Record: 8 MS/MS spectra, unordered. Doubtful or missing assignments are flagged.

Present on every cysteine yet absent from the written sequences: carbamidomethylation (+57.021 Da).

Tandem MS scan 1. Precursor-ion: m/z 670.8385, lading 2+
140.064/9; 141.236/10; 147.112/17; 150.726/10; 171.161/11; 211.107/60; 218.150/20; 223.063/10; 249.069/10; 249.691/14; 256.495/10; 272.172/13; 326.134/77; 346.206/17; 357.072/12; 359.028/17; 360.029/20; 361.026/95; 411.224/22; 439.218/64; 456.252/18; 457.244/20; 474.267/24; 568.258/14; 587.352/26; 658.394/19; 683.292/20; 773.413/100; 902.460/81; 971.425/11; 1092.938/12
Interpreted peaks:
- 773.413: y7
- 902.460: y8
- 326.134: b3
- 439.218: b4
- 211.107: b2
- 587.352: y5
- 474.267: y4
- 411.224: a4
- 683.292: b6
- 218.150: y2
- 457.244: y4-NH3
- 658.394: y6
- 346.206: y3
- 147.112: y1
- 568.258: b5
Leading candidate: LN(-nh3)DLEDALQQAK [0.75]

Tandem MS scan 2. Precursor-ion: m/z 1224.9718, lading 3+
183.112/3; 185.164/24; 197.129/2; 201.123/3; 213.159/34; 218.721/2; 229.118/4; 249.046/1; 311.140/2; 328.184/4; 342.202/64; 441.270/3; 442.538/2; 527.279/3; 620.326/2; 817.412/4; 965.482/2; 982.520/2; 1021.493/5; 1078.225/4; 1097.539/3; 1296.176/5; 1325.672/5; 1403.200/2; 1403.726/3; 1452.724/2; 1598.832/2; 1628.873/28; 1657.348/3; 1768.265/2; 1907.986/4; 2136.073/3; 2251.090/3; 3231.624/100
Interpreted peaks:
- 3231.624: y30
- 342.202: b3
- 213.159: b2
- 1628.873: y15
- 185.164: a2
- 1021.493: y9
- 328.184: int. VEV
- 229.118: int. VE
- 817.412: y7
- 527.279: int. PSGSVV
- 201.123: int. VE-CO
- 441.270: b4
- 1657.348: y31-NH3++
- 197.129: int. VP
Leading candidate: IVEVPSGSVVDNLIDIDFMPGLNLIGFPNRDSTK selected as M+1 [0.35] or IVEVPSGSVVDN(deam)LIDIDFMPGLNLIGFPNRDSTK [0.15] or IVEVPSGSVVDNLIDIDFMPGLN(deam)LIGFPNRDSTK [0.10]
The 1 Da shift has two readings: isotope or deamidation.

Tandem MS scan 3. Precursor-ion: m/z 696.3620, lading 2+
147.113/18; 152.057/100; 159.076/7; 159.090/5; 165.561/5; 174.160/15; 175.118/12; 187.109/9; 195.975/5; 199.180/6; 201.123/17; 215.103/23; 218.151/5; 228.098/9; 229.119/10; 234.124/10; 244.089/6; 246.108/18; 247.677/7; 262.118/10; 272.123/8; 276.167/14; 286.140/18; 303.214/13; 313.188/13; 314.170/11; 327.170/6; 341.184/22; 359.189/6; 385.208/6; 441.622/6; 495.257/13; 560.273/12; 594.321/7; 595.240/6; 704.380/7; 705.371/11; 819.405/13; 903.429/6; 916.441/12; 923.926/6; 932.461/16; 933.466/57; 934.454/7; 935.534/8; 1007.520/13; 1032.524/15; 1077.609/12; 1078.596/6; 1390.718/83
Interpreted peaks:
- 286.140: b3
- 147.113: y1
- 201.123: a2
- 1007.520: y9
- 495.257: y4
- 229.119: b2
- 594.321: y5
- 385.208: b4
- 218.151: y2
Leading candidate: LN(deam)GVDQAVVNYAK [0.90]

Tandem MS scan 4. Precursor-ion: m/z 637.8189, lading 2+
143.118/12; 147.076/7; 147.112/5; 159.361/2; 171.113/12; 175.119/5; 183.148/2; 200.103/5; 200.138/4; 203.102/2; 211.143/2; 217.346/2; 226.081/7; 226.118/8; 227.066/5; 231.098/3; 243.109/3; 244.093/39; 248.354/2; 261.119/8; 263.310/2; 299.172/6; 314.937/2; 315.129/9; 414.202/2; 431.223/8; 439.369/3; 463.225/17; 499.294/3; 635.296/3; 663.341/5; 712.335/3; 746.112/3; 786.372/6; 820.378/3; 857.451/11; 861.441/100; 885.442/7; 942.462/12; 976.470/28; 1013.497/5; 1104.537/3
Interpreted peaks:
- 861.441: y9
- 244.093: int. QN(deam)
- 976.470: y10
- 463.225: y5
- 171.113: b2
- 143.118: a2
- 315.129: int. AQN(deam)
- 431.223: y9++
- 299.172: b3
- 663.341: y7
- 175.119: y1
- 200.103: int. AQ
- 1104.537: y11
- 414.202: b4
Leading candidate: VAQN(deam)PTSISSGGR [0.99]

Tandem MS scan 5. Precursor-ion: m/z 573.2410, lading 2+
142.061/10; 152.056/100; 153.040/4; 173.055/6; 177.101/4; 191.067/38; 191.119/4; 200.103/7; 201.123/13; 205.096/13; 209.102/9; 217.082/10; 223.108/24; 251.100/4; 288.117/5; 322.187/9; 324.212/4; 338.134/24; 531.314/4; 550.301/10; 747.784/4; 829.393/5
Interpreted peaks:
- 191.067: y2
- 223.108: a2
- 338.134: b3
- 173.055: y2-H2O
- 288.117: int. SEA
- 251.100: b2
Leading candidate: SYSEAQAAFGD [0.55]

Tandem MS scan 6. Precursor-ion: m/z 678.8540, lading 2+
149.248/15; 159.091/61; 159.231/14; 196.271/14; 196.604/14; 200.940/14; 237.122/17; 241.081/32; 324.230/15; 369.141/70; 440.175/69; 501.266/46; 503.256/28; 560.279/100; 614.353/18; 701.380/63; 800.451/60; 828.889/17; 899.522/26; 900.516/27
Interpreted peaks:
- 369.141: b3-H2O
- 440.175: b4-H2O
- 701.380: y7
- 800.451: y8
- 501.266: y5
- 241.081: b2-H2O
- 899.522: y9
- 614.353: y6
Leading candidate: EEQAVVSLGPQ(deam)AK [0.85]

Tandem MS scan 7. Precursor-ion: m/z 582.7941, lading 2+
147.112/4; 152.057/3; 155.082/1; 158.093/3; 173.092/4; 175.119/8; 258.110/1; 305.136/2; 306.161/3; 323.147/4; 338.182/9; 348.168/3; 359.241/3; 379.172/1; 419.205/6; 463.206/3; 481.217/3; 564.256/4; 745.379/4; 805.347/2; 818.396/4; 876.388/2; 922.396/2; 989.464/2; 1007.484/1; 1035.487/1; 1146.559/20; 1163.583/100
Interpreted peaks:
- 1163.583: precursor
- 175.119: y1
- 419.205: b3
- 745.379: y6
- 158.093: y1-NH3
- 359.241: y3
- 876.388: b7
- 805.347: b6
- 989.464: b8
- 1007.484: y8
Leading candidate: RFDEQEALR selected as M+1 [0.99]

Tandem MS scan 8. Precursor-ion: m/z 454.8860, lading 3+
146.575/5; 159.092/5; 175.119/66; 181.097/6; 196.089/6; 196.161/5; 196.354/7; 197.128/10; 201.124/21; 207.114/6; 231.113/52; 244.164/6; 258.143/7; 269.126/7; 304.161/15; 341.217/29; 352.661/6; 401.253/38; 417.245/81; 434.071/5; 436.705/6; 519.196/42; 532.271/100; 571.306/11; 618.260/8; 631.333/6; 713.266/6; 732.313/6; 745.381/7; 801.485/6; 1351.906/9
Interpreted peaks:
- 532.271: y4
- 417.245: y3
- 175.119: y1
- 519.196: b3
- 304.161: y2
- 618.260: b4
- 745.381: y6
- 631.333: y5
- 732.313: b5
- 159.092: immonium W
Leading candidate: YW(diox)HVNVDLER [0.85]

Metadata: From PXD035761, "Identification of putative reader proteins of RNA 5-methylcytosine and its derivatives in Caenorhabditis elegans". The specimen is from Caenorhabditis elegans. RNA pulldown study to find proteins that read 5-methylcytosine (m5C) and its oxidised derivatives (hm5C, hm5Cm, f5C) in C. elegans. Biotinylated RNA baits carrying modified cytosines in single-strand, double-strand and loop contexts were incubated with whole-worm lysates from gravid adults, with beads-only and unmodified-C baits as controls, in biological triplicate. Protein digestion was performed with trypsin. Mass spectrometer: Q Exactive. Fragment peaks have been charge-reduced to 1+ wherever their charge could be determined.